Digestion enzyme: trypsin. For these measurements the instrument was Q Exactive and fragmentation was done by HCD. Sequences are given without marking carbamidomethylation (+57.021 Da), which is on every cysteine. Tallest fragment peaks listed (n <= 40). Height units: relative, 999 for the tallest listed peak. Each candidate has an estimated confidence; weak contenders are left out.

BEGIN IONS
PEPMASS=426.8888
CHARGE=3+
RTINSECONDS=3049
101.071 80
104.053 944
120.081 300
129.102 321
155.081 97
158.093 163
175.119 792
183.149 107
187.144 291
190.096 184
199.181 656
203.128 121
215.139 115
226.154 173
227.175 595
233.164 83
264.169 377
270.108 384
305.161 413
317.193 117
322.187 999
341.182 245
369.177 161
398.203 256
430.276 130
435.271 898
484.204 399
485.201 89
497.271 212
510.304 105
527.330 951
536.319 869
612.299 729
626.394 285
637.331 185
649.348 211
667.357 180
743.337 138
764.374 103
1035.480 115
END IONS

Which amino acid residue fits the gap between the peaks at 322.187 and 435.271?
Delta = 113.084; match: leucine or isoleucine (L/I) (residue mass 113.084).

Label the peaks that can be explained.
175.119 (y1 +R); 322.187 (y2 +F); 435.271 (y3 +I); 536.319 (y4 +T); 667.357 (y5 +M); 226.154 (b2 +KP); 398.203 (b4 +GD); 497.271 (b5 +V); 612.299 (b6 +D); 743.337 (b7 +M); 158.093 (y1-17); 305.161 (y2-17); 649.348 (y5-18); 764.374 (y6-18); 155.081 (int PG); 187.144 (int TI-28); 215.139 (int TI); 270.108 (int PGD); 369.177 (int PGDV); 484.204 (int PGDVD); 104.053 (imm M); 120.081 (imm F)

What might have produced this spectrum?
KPGDVDMTIFR
Confidence: 99%
Other contenders: none in contention

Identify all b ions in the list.
b2, b4, b5, b6 and b7.

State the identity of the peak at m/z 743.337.
m/z 743.337 = b7; the first 7 residues (KPGDVDM), charge 1+.

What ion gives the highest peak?
It is y2 at m/z 322.187: the last 2 residues (FR), charge 1+.